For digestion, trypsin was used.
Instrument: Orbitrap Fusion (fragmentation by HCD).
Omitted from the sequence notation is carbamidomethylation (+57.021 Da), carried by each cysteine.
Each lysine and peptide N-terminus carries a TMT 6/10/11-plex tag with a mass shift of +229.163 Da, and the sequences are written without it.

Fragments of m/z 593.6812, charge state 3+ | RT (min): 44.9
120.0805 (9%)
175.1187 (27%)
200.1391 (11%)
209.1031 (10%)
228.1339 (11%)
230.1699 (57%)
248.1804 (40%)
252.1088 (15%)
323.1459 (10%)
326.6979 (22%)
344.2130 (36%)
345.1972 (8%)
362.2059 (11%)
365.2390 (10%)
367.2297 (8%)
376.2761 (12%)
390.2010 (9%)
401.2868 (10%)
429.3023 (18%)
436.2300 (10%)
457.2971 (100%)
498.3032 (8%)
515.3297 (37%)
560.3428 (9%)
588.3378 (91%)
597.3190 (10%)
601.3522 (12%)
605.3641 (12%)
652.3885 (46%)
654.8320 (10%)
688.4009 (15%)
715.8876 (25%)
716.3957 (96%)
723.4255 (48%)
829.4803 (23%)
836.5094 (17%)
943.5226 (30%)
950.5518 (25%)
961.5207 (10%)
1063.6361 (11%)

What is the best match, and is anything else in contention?
NLMQLNLAHNILR (prob. 0.99)

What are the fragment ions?
ion	m/z
b2	457.2971
b4	716.3957
b3	588.3378
tag ion	230.1699
y6	723.4255
y5	652.3885
y4	515.3297
b1	344.2130
b6	943.5226
y1	175.1187
y8	950.5518
b5	829.4803
y5(2+)	326.6979
a2	429.3023
y7	836.5094
int(HN)	252.1088
a4	688.4009
y9	1063.6361
int(LN)	228.1339
int(LN-28)	200.1391
int(AH)	209.1031
int(AHN)	323.1459
y3	401.2868
int(NLAH)	436.2300
a3	560.3428
y4-17	498.3032

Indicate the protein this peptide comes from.
Prolargin (Prelp, Q9EQP5), residues 217 to 229.

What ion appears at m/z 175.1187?
The peak at m/z 175.1187 comes from y1, that is, the last residue (R), charge 1+.